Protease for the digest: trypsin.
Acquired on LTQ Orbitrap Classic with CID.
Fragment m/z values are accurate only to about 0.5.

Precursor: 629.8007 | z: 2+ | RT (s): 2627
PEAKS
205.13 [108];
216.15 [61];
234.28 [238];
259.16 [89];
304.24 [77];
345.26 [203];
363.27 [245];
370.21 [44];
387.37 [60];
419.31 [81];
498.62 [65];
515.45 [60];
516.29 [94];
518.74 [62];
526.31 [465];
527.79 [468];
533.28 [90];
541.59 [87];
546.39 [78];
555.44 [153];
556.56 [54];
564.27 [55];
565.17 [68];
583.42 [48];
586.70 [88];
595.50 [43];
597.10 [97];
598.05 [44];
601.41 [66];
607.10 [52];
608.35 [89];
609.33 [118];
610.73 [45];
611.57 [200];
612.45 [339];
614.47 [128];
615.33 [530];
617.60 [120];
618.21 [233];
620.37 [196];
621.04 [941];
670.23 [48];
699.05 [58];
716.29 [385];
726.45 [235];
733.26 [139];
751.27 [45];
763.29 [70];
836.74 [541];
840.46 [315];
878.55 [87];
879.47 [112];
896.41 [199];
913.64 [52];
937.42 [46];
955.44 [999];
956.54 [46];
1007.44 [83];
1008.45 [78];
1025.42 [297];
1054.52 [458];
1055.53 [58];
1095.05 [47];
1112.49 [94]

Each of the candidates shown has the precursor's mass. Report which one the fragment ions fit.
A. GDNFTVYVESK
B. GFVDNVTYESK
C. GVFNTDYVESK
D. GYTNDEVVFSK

Chosen: B (GFVDNVTYESK). b and y ions with a match: 6 for A, 17 for B, 9 for C and 6 for D.

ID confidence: 99%
Marked peaks:
b2: 205.13
y2-H2O: 216.15
y2: 234.28
b3: 304.24
y3-H2O: 345.26
y3: 363.27
b4: 419.31
b5-NH3: 516.29
y9-H2O++: 518.74
y4: 526.31
y9++: 527.79
b5: 533.28
y10++: 601.41
y5-H2O: 609.33
b6-NH3: 615.33
p-H2O++: 621.04
y6: 726.45
b7: 733.26
y7: 840.46
b8-NH3: 879.47
b8: 896.41
y8-H2O: 937.42
y8: 955.44
y8 isotope: 956.54
b9-H2O: 1007.44
b9: 1025.42
y9: 1054.52
y9 isotope: 1055.53
b10: 1112.49